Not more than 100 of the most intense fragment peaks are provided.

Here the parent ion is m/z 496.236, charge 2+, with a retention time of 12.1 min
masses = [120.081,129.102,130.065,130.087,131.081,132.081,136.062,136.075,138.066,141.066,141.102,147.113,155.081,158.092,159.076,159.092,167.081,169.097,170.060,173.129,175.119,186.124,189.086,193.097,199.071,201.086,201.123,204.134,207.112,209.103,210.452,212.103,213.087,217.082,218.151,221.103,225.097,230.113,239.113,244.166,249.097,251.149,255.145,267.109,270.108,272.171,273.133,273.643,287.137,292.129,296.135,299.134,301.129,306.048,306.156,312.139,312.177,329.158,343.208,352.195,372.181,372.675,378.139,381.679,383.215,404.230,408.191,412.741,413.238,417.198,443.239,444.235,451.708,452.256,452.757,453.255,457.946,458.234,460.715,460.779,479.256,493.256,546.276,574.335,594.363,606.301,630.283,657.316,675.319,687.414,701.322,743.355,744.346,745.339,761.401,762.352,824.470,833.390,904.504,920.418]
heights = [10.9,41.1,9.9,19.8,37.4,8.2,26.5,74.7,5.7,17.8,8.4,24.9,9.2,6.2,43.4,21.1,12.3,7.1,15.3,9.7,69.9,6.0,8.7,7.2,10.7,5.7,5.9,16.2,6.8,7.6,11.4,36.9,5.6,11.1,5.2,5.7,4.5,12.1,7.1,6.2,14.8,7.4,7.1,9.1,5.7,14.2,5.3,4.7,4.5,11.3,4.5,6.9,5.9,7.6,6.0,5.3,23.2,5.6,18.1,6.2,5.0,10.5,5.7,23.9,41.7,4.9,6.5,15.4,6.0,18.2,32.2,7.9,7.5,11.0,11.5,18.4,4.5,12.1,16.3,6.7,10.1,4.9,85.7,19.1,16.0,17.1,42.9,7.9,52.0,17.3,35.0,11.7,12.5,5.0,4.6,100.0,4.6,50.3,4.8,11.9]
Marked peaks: 762.352 -> y6, 546.276 -> y4, 136.075 -> Imm-Y, 175.119 -> y1, 675.319 -> y5, 833.390 -> y7, 159.076 -> b2, 383.215 -> y3, 131.081 -> a2, 212.103 -> b3-H2O, 381.679 -> y6 2+, 312.177 -> y2, 417.198 -> y7 2+, 141.066 -> b2-H2O, 460.715 -> y8 2+, 744.346 -> y6-H2O, 230.113 -> b3, 920.418 -> y8, 217.082 -> internal SE, 199.071 -> internal SE-H2O, 372.675 -> y6-H2O 2+, 189.086 -> internal SE-CO, 657.316 -> y5-H2O, 209.103 -> internal AH, 451.708 -> y8-H2O 2+, 299.134 -> b4-H2O, 408.191 -> y7-H2O 2+, 158.092 -> y1-NH3, 329.158 -> y5-H2O 2+, 273.643 -> y4 2+
Leading candidate: ASASEYAHR
Confidence: 99%
Mods: none
Elemental formula: C41H62N14O15
Calculated monoisotopic mass: 990.4519 Da
Species: Homo sapiens
Observed mass: 990.457 Da
Termini: one end was not made by the enzyme

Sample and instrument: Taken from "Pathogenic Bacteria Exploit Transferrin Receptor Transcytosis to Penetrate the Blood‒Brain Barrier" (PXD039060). The sample derives from Homo sapiens. Proteins were cut into peptides with trypsin. Acquisition details: instrument Q Exactive HF, fragmentation HCD.